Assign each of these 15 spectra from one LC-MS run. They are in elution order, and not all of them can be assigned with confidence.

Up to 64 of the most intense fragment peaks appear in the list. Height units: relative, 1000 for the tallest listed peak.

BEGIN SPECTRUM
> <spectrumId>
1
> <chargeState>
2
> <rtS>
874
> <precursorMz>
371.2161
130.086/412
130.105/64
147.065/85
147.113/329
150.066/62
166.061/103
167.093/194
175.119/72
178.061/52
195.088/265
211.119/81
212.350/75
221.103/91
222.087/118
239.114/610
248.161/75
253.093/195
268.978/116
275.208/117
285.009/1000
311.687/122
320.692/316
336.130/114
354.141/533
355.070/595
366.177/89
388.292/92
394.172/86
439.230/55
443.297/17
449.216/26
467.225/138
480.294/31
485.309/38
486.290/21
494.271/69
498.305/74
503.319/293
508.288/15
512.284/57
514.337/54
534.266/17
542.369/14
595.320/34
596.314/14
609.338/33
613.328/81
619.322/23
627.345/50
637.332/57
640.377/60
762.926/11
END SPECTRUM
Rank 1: no peptide assigned

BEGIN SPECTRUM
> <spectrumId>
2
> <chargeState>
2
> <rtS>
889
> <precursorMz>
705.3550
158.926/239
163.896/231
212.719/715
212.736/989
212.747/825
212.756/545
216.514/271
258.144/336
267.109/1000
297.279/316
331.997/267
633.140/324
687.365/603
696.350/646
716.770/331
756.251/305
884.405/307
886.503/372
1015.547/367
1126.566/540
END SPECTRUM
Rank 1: EHQEAKPAKDEK
Match confidence: 90%
Fragment ions: 267.109 b2; 696.350 prec-H2O^2+; 687.365 y6; 1126.566 y10-NH3; 886.503 y8; 1015.547 y9; 258.144 y2-H2O

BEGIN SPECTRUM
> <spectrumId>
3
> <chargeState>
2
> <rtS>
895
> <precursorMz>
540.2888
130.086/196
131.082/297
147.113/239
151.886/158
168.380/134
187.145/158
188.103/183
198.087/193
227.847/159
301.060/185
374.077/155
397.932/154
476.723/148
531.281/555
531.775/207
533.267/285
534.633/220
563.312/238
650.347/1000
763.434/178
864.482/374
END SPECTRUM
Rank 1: QSTLSSSNKK
Match confidence: 95%
Fragment ions: 650.347 y6; 531.281 prec-H2O^2+; 864.482 y8; 147.113 y1; 563.312 y5; 531.775 prec-NH3^2+; 130.086 y1-NH3; 198.087 b2-H2O; 188.103 a2; 763.434 y7

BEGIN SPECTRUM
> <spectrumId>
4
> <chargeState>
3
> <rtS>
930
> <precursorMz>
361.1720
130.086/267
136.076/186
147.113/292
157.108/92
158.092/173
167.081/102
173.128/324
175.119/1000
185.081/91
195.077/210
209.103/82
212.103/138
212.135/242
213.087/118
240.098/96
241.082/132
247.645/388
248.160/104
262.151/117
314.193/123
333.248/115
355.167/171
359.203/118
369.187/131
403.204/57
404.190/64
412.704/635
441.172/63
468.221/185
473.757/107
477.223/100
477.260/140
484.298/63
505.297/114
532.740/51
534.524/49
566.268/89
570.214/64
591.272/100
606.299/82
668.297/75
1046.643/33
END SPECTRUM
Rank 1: QESNEYRR
Match confidence: 95%
Fragment ions: 175.119 y1; 412.704 y6^2+; 247.645 y3^2+; 136.076 imm. Y; 468.221 y7-H2O^2+; 158.092 y1-NH3; 355.167 prec-H2O^3+; 477.260 y3-NH3; 241.082 b2-NH3; 369.187 y5^2+; 314.193 y2-NH3; 477.223 y7^2+; 240.098 b2-H2O; 157.108 y1-H2O; 606.299 y4-NH3; 404.190 y6-NH3^2+; 570.214 b5-H2O; 441.172 b4-H2O

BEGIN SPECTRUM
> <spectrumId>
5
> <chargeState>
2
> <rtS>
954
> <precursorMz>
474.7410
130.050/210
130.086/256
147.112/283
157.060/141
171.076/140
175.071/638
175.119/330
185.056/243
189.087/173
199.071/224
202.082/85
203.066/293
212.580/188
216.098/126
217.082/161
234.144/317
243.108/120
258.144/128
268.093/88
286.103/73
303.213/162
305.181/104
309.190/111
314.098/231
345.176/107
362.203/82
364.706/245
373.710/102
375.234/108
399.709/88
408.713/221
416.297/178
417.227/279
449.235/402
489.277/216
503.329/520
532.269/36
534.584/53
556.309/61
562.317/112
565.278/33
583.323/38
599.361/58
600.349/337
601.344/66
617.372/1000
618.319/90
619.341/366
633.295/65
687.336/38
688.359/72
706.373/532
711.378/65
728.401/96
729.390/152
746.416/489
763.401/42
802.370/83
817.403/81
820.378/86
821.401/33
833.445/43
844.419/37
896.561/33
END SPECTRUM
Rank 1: DSENSLRK
Match confidence: 98%
Fragment ions: 617.372 y5; 175.071 a2; 503.329 y4; 746.416 y6; 600.349 y5-NH3; 203.066 b2; 147.112 y1; 417.227 y7^2+; 130.086 y1-NH3; 364.706 y6-H2O^2+; 185.056 b2-H2O; 314.098 b3-H2O; 199.071 int SE-H2O; 408.713 y7-NH3^2+; 416.297 y3; 189.087 int SE-CO; 303.213 y2; 217.082 int SE; 729.390 y6-NH3; 309.190 y5^2+; 373.710 y6^2+; 728.401 y6-H2O; 202.082 int NS; 802.370 b7; 599.361 y5-H2O; 833.445 y7

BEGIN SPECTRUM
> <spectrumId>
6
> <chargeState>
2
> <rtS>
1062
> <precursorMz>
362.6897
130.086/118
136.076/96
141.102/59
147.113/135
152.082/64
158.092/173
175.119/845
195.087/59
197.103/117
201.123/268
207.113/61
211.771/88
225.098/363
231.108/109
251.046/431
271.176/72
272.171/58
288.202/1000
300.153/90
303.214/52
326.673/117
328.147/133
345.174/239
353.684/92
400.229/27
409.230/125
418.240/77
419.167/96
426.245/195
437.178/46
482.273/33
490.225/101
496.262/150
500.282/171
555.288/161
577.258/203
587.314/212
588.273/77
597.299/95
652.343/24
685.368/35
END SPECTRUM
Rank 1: no reliable match

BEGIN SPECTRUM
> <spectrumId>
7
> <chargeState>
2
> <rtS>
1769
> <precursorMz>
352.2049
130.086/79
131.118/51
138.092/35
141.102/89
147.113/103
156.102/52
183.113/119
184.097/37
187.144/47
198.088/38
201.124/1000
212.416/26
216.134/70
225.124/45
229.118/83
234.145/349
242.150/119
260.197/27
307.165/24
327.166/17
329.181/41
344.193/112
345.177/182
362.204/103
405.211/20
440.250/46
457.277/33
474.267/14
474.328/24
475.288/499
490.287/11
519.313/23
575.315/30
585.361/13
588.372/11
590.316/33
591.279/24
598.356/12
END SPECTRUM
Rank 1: unknown

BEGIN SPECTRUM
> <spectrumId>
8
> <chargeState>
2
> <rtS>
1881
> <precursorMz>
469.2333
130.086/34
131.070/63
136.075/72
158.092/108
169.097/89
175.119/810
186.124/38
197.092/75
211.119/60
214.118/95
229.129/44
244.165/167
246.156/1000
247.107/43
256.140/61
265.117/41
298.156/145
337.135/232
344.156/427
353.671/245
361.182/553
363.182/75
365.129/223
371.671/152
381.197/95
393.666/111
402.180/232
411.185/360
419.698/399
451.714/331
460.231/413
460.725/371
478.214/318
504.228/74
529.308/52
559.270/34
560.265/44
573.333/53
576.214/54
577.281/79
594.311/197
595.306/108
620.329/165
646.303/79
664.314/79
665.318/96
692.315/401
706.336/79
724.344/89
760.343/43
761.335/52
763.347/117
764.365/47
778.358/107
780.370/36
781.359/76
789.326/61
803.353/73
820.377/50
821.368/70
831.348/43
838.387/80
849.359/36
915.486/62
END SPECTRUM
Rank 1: not identified

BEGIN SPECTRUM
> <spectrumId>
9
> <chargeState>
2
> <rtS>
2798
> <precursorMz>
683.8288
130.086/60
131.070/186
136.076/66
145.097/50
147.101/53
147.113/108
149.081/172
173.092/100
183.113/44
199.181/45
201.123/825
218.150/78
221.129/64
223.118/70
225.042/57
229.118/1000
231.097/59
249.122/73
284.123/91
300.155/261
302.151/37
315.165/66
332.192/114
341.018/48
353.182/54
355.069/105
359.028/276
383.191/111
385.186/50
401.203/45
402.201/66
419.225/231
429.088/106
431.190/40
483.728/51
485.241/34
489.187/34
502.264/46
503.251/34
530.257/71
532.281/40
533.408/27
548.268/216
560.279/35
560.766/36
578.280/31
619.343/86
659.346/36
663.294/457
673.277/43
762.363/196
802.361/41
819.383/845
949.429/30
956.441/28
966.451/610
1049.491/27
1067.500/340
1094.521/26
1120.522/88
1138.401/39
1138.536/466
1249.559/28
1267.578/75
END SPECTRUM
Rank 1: not identified

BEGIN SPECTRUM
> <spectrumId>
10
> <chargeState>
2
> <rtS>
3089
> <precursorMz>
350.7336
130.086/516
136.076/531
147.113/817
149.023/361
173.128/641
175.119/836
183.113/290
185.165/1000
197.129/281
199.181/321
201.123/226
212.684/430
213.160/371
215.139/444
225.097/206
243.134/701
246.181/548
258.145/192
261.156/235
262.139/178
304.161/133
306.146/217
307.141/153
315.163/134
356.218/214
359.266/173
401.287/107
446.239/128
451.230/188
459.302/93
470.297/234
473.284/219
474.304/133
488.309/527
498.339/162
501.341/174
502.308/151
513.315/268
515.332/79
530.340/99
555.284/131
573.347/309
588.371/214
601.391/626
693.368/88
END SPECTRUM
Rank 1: unidentified

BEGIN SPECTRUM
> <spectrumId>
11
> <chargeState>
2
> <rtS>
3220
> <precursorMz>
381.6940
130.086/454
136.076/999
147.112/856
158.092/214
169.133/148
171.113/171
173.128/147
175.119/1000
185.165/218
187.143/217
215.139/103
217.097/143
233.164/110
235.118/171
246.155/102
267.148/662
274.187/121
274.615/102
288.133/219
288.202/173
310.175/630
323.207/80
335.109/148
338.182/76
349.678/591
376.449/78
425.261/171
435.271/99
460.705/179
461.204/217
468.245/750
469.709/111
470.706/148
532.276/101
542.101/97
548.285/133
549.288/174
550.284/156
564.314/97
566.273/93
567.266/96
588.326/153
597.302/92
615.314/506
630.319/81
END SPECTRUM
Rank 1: no confident match

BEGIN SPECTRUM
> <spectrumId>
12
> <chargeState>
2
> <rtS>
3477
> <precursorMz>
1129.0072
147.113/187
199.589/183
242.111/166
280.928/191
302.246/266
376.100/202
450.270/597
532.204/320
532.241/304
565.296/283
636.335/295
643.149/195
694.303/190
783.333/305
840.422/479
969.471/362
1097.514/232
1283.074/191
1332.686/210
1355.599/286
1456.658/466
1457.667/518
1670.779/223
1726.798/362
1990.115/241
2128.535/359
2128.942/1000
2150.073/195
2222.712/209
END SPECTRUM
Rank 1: GGGSGGGTGGGVTEEQEGFADGFVK
Match confidence: 90%
Fragment ions: 450.270 y4; 1457.667 y13 13C; 840.422 y8; 1456.658 y13; 969.471 y9; 1726.798 y17; 783.333 b12-H2O; 636.335 y6; 1355.599 y12; 565.296 y5; 1097.514 y10; 147.113 y1

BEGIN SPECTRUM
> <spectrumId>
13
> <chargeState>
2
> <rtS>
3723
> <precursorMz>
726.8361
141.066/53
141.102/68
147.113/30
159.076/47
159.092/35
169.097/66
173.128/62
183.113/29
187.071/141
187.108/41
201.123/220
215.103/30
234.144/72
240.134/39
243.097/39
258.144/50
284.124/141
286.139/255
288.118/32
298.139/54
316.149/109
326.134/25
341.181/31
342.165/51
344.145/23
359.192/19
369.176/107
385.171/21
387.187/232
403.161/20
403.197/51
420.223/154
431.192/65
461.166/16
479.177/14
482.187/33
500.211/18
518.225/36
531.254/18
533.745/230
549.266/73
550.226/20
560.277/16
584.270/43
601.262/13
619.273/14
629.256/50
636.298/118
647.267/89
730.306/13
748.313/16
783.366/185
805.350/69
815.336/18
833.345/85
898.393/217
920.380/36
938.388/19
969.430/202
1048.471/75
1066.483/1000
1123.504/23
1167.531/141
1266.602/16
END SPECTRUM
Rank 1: unknown

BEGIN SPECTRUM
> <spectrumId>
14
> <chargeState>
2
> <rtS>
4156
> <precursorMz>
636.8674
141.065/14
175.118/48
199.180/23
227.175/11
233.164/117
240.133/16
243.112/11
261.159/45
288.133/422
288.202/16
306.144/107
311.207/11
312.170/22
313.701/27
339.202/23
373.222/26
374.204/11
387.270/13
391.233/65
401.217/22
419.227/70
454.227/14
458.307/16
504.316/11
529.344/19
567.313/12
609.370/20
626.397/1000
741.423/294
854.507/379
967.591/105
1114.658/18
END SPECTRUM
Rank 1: no peptide assigned

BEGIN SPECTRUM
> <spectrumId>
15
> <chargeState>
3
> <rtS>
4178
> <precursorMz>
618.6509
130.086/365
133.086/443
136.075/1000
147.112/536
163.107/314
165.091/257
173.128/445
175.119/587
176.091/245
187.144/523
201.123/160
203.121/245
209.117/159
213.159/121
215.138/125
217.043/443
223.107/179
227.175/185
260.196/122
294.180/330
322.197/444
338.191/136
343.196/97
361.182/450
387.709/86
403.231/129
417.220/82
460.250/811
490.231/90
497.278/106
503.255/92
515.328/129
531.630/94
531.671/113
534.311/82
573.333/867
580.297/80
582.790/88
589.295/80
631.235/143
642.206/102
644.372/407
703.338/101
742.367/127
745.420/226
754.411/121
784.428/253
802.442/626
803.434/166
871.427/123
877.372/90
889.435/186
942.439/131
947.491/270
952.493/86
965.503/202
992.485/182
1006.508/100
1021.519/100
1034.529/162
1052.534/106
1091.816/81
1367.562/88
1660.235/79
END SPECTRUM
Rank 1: no confident match

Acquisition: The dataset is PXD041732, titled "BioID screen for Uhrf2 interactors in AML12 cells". Species of origin: Mus musculus. Recorded for this sample: strain: AML12; material: hepatocyte cell line cells; genotype: doxycycline-inducible Uhrf2-BioID; treatment: doxycycline + MG-132; dose: doxycycline 10 ug/ml, MG-132 5 uM; medium: DMEM, 10% FBS, 1% penicillin/streptomycin, 50 uM biotin; extract: streptavidin pull-down of biotinylated proteins. Proteins were proteolysed with trypsin. MS/MS acquired on Q Exactive HF.